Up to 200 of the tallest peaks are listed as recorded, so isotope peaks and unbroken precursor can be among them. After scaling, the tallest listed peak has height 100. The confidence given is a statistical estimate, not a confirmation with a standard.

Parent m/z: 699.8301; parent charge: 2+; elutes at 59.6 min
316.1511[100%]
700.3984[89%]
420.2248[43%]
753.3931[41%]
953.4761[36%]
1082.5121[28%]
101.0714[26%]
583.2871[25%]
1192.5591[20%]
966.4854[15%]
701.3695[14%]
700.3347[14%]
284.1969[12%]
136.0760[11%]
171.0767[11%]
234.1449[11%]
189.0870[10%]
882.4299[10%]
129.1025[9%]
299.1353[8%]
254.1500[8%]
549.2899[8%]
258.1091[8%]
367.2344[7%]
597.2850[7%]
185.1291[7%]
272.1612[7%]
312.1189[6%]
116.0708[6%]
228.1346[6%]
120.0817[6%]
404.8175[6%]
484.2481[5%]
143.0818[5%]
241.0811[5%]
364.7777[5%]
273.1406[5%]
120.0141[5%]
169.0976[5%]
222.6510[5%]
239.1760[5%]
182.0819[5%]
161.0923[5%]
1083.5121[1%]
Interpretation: STQEAEGLYWSK
Chance of being right: 0.99
Modifications: none
Elemental formula: C62H91N15O22
Monoisotopic mass: 1397.6463 Da
Precursor error: -0.5 ppm
Matched intensity: 45%
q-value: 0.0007
Protein match: MORC family CW-type zinc finger protein 4 (MORC4, Q8TE76)
Measured neutral mass: 1397.646 Da
Annotation: 101.0714 immonium Q, 129.1025 y1-H2O, 136.0760 immonium Y, 161.0923 a2, 171.0767 b2-H2O, 189.0870 b2, 234.1449 y2, 258.1091 int(QE), 299.1353 b3-H2O, 420.2248 y3, 583.2871 y4, 753.3931 y6, 882.4299 y7, 953.4761 y8, 1082.5121 y9, 1083.5121 y9+i, 1192.5591 y10-H2O

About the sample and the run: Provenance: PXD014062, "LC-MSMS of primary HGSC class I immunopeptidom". Biological source: Homo sapiens. Conditions of this sample: material: ovarian tumor tissue; clinical group: high-grade serous ovarian carcinoma; extract: MHC class I immunoprecipitated peptides (W6/32). The analysis was done without digesting the sample with a protease. Acquisition was done on Q Exactive HF.